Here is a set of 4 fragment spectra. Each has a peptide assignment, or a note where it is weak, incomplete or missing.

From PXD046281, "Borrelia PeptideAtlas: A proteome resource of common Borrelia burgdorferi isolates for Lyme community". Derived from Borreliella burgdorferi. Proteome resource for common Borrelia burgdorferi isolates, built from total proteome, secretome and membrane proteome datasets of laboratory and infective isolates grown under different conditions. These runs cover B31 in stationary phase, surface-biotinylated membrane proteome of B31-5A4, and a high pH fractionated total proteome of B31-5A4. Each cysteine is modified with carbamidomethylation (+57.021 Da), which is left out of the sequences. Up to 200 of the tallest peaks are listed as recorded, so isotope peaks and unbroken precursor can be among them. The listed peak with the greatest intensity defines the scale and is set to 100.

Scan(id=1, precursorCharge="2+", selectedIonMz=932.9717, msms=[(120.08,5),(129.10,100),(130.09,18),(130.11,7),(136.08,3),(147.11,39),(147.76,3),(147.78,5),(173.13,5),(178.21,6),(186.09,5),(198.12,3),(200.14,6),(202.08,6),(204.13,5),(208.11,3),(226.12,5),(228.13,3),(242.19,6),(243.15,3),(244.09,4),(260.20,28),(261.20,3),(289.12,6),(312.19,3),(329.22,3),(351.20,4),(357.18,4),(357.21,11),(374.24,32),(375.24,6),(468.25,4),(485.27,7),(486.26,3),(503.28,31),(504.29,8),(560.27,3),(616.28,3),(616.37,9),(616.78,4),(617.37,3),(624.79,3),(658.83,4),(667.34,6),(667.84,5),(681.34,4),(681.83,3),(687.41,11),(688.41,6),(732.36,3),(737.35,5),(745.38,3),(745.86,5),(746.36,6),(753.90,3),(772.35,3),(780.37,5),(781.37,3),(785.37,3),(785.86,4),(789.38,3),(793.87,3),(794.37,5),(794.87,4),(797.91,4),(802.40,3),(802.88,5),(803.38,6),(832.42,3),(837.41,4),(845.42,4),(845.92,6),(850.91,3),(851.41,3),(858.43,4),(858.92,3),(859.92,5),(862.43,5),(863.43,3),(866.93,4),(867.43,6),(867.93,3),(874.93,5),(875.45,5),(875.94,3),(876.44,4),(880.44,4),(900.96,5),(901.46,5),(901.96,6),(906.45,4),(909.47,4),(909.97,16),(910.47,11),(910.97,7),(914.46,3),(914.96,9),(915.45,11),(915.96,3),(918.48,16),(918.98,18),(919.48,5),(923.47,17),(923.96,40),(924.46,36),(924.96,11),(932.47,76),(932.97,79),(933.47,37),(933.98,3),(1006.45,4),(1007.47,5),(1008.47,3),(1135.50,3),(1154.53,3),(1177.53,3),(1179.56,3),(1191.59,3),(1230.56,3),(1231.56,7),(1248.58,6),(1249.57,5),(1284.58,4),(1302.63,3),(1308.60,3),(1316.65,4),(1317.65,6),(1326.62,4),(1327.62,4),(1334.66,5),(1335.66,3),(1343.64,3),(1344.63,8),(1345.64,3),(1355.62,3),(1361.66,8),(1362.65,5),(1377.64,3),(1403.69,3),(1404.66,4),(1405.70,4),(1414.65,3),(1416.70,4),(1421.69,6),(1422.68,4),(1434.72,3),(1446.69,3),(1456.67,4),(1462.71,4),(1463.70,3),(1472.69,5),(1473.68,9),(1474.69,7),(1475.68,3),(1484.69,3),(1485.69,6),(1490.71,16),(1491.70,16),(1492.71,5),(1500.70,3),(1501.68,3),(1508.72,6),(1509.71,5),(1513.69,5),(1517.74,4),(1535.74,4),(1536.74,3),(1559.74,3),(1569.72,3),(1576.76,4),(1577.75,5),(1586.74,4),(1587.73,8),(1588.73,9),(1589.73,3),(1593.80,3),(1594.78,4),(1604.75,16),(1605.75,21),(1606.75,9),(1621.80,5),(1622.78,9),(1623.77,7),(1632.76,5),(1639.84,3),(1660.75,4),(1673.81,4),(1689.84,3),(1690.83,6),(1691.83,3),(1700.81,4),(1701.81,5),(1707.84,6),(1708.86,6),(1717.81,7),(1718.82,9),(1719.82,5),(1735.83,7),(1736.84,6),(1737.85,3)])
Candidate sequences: none found

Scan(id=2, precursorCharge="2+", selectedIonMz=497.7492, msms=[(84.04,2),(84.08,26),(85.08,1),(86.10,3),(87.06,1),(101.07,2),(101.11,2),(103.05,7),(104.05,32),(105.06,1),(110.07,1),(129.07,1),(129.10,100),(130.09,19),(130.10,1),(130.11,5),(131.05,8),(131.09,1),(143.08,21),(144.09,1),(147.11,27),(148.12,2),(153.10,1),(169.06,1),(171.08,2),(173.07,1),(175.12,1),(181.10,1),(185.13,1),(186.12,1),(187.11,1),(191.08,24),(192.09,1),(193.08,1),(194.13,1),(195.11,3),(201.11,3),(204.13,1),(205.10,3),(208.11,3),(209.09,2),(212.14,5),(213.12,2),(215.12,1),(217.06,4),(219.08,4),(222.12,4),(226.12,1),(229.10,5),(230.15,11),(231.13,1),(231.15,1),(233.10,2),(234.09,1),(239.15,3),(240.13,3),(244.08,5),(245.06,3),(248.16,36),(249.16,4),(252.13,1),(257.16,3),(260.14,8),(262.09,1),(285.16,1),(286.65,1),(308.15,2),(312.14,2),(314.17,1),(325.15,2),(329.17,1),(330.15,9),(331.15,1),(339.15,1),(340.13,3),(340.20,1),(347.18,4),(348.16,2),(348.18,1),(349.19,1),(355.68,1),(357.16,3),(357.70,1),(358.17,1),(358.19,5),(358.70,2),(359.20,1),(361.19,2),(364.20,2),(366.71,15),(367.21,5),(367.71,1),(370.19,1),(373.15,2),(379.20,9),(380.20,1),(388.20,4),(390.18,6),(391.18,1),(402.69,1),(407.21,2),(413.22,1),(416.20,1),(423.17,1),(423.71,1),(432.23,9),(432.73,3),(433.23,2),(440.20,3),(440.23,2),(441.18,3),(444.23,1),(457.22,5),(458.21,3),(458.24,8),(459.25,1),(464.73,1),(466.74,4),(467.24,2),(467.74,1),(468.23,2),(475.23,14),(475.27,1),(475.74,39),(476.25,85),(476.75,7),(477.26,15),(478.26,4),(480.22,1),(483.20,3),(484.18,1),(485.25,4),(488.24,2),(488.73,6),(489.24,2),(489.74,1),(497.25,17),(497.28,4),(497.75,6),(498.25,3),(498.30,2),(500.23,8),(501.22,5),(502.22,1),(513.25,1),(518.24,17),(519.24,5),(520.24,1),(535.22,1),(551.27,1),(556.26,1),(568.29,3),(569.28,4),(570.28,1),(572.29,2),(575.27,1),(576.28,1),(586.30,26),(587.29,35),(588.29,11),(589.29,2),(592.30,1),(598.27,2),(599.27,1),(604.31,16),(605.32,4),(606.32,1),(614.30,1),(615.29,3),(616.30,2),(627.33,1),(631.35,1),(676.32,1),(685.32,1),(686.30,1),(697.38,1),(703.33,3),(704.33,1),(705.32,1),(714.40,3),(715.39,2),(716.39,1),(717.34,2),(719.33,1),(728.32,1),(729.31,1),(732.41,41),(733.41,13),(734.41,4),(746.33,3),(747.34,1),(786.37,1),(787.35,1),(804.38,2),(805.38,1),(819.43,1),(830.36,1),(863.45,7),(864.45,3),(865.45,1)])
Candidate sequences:
- (+42.01)-SMKQPMTK as its M+2 isotope - 0.90
Peaks accounted for:
y(1): 147.11
y(2): 248.16
y(3): 379.20
y(4): 476.25
y(5): 604.31
y(6): 732.41
y(6)++: 366.71
y(7): 863.45
y(7)++: 432.23
b(5): 614.30
y(1)-H2O: 129.10
y(1)-NH3: 130.09
y(2)-H2O: 230.15
y(2)-NH3: 231.13
y(4)-H2O: 458.24
y(5)-H2O: 586.30
y(5)-NH3: 587.29
y(6)-H2O: 714.40
y(6)-H2O++: 357.70
y(6)-NH3++: 358.19
y(7)-NH3++: 423.71
a(2): 233.10
a(3): 361.19
internal PM-CO: 201.11
internal QP: 226.12
internal PM: 229.10
internal KQ: 257.16
internal MK: 260.14
internal PMT-H2O: 312.14
internal PMT: 330.15
internal QPM: 357.16
internal MKQ: 388.20
internal QPMT: 458.21
internal MKQP: 485.25
imm Q-NH3: 84.04
imm K-NH3: 84.08
imm Q: 101.07
imm K: 101.11
imm M: 104.05
imm K-NH3 iso1: 85.08
imm M iso1: 105.06
y(1)-H2O iso1: 130.11
y(1) iso1: 148.12
y(2)-H2O iso1: 231.15
y(2) iso1: 249.16
internal PMT iso1: 331.15
internal QPM iso1: 358.17
y(6)-NH3++ iso1: 358.70
y(6)-NH3++ iso2: 359.20
y(6)++ iso1: 367.21
y(6)++ iso2: 367.71
y(3) iso1: 380.20
y(7)++ iso1: 432.73
y(7)++ iso2: 433.23
y(4)-H2O iso1: 459.25
y(4) iso1: 477.26
y(4) iso2: 478.26
y(5)-NH3 iso1: 588.29
y(5)-NH3 iso2: 589.29
y(5) iso1: 605.32
y(5) iso2: 606.32
b(5) iso1: 615.29
b(5) iso2: 616.30
y(6) iso1: 733.41
y(6) iso2: 734.41
y(7) iso1: 864.45
y(7) iso2: 865.45

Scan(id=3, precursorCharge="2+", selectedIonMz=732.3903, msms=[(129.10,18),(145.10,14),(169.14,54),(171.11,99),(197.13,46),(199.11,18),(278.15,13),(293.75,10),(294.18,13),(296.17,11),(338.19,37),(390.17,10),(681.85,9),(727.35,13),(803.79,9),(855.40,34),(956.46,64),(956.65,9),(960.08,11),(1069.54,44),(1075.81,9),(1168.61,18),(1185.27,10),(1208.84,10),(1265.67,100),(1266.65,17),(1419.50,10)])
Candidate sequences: no reliable match

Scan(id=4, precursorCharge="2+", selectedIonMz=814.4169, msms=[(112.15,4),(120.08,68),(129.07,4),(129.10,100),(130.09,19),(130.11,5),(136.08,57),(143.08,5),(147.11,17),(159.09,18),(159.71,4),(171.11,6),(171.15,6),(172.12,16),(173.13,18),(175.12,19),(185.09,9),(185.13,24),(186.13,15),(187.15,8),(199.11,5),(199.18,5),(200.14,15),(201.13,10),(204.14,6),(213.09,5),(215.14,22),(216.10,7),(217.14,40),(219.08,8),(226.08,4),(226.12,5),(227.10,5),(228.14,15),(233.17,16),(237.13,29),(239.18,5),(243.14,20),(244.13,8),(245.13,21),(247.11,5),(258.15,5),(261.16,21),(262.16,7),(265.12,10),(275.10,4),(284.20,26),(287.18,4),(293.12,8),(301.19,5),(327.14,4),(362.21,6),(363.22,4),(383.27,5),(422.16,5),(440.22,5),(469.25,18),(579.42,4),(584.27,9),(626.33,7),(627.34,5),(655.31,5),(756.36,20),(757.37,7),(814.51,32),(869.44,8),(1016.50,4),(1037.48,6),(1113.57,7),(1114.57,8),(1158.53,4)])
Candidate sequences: no peptide assigned